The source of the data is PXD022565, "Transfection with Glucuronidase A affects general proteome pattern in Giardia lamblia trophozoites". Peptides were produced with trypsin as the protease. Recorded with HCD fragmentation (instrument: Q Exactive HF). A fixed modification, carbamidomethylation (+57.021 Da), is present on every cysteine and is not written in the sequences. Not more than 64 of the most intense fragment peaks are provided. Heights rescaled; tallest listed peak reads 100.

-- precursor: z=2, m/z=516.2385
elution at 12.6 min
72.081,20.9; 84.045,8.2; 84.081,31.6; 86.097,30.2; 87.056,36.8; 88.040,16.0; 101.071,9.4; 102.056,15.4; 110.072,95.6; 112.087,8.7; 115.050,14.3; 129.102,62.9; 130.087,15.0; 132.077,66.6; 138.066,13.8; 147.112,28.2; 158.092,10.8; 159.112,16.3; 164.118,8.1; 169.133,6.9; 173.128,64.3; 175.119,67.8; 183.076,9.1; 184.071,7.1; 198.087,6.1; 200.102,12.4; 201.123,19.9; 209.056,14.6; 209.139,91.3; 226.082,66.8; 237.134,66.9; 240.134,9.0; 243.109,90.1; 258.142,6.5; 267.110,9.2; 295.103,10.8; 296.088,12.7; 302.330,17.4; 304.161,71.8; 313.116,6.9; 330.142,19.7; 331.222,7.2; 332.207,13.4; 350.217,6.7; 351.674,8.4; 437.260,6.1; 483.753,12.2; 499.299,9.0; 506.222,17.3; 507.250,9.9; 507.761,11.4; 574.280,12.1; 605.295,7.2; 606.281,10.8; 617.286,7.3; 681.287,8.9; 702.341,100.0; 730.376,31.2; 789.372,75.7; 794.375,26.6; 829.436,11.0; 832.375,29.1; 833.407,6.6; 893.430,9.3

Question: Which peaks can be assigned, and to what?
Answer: 702.341 -> y6, 243.109 -> b2, 789.372 -> y7, 304.161 -> y2, 175.119 -> y1, 226.082 -> b2-NH3, 87.056 -> a1, 72.081 -> imm V, 330.142 -> b3, 506.222 -> y4, 88.040 -> imm D, 102.056 -> imm E, 158.092 -> y1-NH3, 101.071 -> imm Q, 112.087 -> imm R-NH3, 351.674 -> y6²⁺, 84.045 -> imm E-H2O, 605.295 -> y5, 313.116 -> b3-NH3

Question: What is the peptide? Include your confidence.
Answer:
#1 NQSPVSDER	90%

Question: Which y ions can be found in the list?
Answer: y1, y2, y4, y5, y6 and y7.

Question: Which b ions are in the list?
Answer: b2 and b3.